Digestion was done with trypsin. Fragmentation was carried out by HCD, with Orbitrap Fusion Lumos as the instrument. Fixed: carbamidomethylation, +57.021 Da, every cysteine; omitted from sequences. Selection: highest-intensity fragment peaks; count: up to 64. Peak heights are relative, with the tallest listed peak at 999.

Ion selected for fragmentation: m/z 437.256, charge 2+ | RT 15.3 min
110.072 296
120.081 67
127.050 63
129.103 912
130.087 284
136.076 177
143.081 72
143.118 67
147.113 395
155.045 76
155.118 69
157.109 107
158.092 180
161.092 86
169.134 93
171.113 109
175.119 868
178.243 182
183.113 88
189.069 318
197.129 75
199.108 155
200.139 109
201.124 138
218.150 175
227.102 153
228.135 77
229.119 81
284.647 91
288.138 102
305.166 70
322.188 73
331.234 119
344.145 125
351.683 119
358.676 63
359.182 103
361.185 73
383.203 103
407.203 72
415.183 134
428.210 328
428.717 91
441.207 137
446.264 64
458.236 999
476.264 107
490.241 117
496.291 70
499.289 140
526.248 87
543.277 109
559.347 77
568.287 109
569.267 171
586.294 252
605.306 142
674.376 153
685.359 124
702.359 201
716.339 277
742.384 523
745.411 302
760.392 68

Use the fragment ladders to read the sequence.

The precursor ion (m/z 437.256, charge 2+) has a neutral mass of 872.497 Da.

The y ladder begins at 19.018 (water plus a proton) and is read from the C-terminus:
y1 147.113: +128.095 = K
y2 218.150: +71.037 = A
y3 331.234: +113.084 = L/I
y4 446.264: +115.030 = D
y5 559.347: +113.083 = L/I
y6 674.376: +115.029 = D
y7 745.411: +71.035 = A
Mass difference, last y ion to MH+: 128.09 = K

b ions read from the N-terminal end; the starting point is a proton (1.007):
b2 200.139: +199.132 = tentatively A + K, order unknown
b ion 543.277: +343.138 = a gap, not read here
MH+ - H2O - last b ion: 312.22 = tentatively R + R

matched_peptide = KADLDLAK; calculated_mass = 872.497 Da. Caveat: nothing in these steps tells L from I.

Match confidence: 0.99
Fragment ions: 147.113 = y1, 218.150 = y2, 331.234 = y3, 446.264 = y4, 559.347 = y5, 674.376 = y6, 745.411 = y7, 200.139 = b2, 543.277 = b5, 129.103 = y1-H2O, 130.087 = y1-NH3, 201.124 = y2-NH3, 183.113 = b2-NH3, 526.248 = b5-NH3